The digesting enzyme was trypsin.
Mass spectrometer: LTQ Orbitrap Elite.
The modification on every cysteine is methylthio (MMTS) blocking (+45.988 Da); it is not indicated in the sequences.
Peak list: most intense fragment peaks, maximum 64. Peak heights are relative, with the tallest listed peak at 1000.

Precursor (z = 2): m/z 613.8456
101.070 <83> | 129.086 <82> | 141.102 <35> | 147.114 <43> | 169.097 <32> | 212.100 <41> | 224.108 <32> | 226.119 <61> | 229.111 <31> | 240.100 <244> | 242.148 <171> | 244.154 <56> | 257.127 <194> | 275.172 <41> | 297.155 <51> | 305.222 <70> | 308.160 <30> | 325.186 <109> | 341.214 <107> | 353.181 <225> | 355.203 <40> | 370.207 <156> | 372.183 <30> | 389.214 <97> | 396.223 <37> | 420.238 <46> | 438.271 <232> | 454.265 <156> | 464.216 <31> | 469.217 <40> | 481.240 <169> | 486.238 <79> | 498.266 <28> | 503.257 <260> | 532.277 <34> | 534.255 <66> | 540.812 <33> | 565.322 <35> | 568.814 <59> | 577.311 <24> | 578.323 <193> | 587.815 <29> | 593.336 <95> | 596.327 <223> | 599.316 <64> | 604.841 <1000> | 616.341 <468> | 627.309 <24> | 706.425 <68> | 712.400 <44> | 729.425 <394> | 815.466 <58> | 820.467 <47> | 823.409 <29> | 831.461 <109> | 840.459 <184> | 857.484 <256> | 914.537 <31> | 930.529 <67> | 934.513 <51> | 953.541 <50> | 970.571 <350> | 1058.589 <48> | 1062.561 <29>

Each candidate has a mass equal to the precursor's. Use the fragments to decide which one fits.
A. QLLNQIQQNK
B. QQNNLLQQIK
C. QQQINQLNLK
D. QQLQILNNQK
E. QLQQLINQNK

Choice D, QQLQILNNQK. Totals of matched b and y ions: 3 for A, 3 for B, 5 for C, 11 for D and 9 for E.

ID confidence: confident, 99%
Labelled peaks:
ion	m/z
y1	147.114
y2	275.172
y3	389.214
y4	503.257
y5	616.341
y6	729.425
y7	857.484
y8	970.571
b2	257.127
b3	370.207
b4	498.266
y5-NH3	599.316
y6-NH3	712.400
y7-NH3	840.459
y8-NH3	953.541
b2-NH3	240.100
b3-NH3	353.181
b4-NH3	481.240
b5-H2O	593.336
b6-H2O	706.425
b7-H2O	820.467
b8-H2O	934.513
b9-H2O	1062.561
a1	101.070
p-H2O^2+	604.841
internal QL	242.148